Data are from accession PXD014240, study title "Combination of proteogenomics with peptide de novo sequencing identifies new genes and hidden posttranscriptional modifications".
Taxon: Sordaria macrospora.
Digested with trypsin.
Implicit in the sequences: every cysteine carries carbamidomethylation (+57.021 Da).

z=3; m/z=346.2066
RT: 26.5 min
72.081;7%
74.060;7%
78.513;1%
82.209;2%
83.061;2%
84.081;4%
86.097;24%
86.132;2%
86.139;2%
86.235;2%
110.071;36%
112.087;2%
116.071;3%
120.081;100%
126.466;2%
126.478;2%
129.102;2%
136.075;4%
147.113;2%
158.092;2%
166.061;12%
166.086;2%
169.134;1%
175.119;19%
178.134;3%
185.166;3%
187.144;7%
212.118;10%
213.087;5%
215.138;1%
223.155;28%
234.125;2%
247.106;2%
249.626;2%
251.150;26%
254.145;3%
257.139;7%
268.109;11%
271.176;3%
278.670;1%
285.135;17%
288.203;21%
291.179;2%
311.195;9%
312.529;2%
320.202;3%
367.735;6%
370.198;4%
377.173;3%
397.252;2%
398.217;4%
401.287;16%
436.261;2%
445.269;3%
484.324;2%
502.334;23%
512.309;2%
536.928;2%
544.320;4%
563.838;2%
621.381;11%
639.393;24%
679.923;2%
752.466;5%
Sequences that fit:
1. FHIHTLLR	almost certain
Share of listed intensity explained: 77%
Bond coverage: 7 of 7
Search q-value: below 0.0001
Taxon: Sordaria macrospora
Precursor neutral mass: 1035.598 Da
Order taken from the database: none
Fragment matches: T immonium 74.060, L/I immonium 86.097, H immonium 110.071, R-NH3 immonium 112.087, F immonium 120.081, y1-NH3 158.092, y1 175.119, internal TL-CO 187.144, internal TL 215.138, internal HI-CO 223.155, internal HI 251.150, a2 257.139, y2-NH3 271.176, b2 285.135, y2 288.203, y5-H2O++ 311.195, y5++ 320.202, y6-H2O++ 367.735, b3 398.217, y3 401.287, y7++ 445.269, y4-H2O 484.324, y4 502.334, y5-H2O 621.381, y5 639.393